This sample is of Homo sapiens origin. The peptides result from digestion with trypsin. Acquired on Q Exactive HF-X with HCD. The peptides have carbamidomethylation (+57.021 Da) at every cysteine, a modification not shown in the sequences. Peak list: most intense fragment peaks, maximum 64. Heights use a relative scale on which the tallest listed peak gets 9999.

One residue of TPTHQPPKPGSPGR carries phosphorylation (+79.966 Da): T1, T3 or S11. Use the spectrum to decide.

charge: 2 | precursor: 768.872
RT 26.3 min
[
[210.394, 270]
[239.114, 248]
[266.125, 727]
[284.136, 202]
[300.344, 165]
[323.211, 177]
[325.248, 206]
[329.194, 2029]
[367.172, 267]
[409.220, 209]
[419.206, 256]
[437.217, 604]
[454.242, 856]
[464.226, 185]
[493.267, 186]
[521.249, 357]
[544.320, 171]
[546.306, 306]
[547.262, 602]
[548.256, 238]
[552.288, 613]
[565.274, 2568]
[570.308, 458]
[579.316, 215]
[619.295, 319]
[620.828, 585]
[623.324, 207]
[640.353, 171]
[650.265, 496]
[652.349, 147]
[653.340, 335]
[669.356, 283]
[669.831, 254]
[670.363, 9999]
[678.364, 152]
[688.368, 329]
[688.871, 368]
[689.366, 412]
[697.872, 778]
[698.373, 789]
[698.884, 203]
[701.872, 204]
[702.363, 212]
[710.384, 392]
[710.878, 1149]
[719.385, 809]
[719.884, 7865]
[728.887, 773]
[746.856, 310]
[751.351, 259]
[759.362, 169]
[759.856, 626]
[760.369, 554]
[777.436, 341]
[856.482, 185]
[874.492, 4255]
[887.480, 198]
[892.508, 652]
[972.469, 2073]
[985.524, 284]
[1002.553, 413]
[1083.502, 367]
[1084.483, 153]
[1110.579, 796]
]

Result: site S11, TPTHQPPKPGS[Phospho]PGR. The site that agrees with b4 at 437.217, b5 at 565.274 and y9 at 972.469 is S11 and not T3. Ion(s) b4 at 437.217, b5 at 565.274 and y9 at 972.469: match for S11, no match for T1.

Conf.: 99%
Assigned peaks:
  239.114 internal TH
  266.125 internal HQ
  323.211 internal PPK
  329.194 y3
  367.172 internal THQ
  409.220 a4
  419.206 b4-H2O
  437.217 b4
  464.226 internal PTHQ
  547.262 b5-H2O
  548.256 b5-NH3
  552.288 y6-H3PO4
  565.274 b5
  570.308 y11-H3PO4 2+
  619.295 y11 2+
  620.828 y12-H3PO4 2+
  650.265 y6
  669.356 y13-H3PO4 2+
  669.831 y12 2+
  719.884 p-H3PO4 2+
  759.856 p-H2O 2+
  760.369 p-NH3 2+
  777.436 y8-H3PO4
  874.492 y9-H3PO4
  887.480 b8
  972.469 y9
  1002.553 y10-H3PO4
  1083.502 y10-NH3
  1110.579 b11-H3PO4